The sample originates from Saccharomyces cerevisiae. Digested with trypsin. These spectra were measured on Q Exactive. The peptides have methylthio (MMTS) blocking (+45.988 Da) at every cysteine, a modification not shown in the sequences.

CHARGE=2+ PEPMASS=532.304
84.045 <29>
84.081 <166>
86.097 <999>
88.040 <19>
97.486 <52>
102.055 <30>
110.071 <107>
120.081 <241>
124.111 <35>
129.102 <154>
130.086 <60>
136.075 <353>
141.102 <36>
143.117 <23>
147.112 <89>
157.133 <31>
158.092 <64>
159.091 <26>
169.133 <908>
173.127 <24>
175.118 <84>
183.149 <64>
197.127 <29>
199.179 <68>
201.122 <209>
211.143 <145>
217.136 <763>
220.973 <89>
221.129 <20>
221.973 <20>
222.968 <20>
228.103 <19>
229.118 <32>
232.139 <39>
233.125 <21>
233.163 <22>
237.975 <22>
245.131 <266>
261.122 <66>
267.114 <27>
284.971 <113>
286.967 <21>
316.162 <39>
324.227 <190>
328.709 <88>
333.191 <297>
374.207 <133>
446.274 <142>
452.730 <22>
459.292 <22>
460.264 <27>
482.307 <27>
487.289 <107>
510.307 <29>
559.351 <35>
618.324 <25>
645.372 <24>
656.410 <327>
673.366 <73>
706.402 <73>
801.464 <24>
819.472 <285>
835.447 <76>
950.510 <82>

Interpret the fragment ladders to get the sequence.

For precursor m/z 532.304 and charge 2+: neutral mass 1062.593 Da.

Take water plus a proton (19.018) as the start and read the y series from the C-terminus:
y1 147.112: +128.094 = K
y2 333.191: +186.079 = W
y3 446.274: +113.083 = L/I
y5 656.410: +210.136 = perhaps L/I + P (order unknown)
y6 819.472: +163.062 = Y
y7 950.510: +131.038 = M
From: last y ion; to: whole peptide (MH+); difference: 113.09 = L/I

From the N-terminus, the b series, with one proton (1.007) as its origin:
b2 245.131: +244.124 = perhaps F + P, or L/I + M (order unknown)
b? 618.324: +373.193 = a gap of unknown composition
From the end of the b ladder to the whole peptide (MH+, less water): 427.27 = a gap of unknown composition

Sequence with mass gaps: LMY[210.136 Da]LWK. Mass does not tell L from I, so L stands for either.

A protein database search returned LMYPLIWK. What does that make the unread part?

210.136 = PL (calculated 210.137)
Calculated mass 1062.594 Da; observed 1062.593 Da.

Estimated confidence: confident
Peak assignments: y1 +K = 147.112; y2 +W = 333.191; y3 +I = 446.274; y5 +PL = 656.410; y5++ = 328.709; y6 +Y = 819.472; y7 +M = 950.510; b2 +LM = 245.131; b5 +YPL = 618.324; y1-H2O = 129.102; y1-NH3 = 130.086; y2-NH3 = 316.162; a2 = 217.136; internal PL-CO = 183.149; internal PL = 211.143; internal YP-CO = 233.125; internal YP = 261.122; internal PLI = 324.227; internal YPL = 374.207; internal YPLI = 487.289; internal PLIW = 510.307; K-NH3 immonium = 84.081; L/I immonium = 86.097; Y immonium = 136.075; W immonium = 159.091